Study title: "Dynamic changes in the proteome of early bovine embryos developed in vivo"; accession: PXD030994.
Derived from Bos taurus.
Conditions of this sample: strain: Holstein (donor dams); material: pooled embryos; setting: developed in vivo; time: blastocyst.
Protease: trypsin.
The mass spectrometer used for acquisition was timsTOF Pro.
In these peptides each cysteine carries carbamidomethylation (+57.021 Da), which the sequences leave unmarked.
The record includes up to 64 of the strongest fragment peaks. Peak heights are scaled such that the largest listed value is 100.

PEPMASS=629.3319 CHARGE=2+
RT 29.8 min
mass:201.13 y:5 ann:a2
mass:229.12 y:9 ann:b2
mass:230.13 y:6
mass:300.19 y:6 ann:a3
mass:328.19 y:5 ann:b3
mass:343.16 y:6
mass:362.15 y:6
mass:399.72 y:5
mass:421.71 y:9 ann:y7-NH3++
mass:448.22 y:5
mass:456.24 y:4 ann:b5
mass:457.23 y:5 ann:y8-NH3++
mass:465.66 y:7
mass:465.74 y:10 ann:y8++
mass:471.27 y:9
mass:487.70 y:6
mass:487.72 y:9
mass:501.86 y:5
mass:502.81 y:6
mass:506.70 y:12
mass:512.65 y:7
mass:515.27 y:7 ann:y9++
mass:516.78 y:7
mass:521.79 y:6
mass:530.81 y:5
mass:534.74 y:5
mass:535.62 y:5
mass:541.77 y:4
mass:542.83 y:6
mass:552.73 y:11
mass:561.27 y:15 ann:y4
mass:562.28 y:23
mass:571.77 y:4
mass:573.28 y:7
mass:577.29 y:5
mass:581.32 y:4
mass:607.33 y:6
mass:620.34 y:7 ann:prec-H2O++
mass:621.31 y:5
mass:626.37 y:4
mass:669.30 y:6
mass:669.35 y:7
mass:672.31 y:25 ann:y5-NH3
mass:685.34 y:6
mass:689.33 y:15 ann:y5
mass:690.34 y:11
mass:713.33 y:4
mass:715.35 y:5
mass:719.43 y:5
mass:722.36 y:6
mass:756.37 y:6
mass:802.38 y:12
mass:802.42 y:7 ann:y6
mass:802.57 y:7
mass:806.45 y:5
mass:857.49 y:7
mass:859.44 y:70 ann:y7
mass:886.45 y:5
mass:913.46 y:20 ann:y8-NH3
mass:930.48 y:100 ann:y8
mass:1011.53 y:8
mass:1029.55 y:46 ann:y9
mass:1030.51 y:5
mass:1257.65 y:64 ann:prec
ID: DIVAGIQHNYK, 0.99
Modified residues: none; Elemental formula: C56H88N16O17; Monoisotopic mass: 1256.6513 Da; Precursor mass error: -1.7 ppm; Matched intensity: 58%; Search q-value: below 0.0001; Protein's organism: Bos taurus; Measured neutral mass: 1256.649 Da; Stretches of unproven order: D1-I2, H8-K11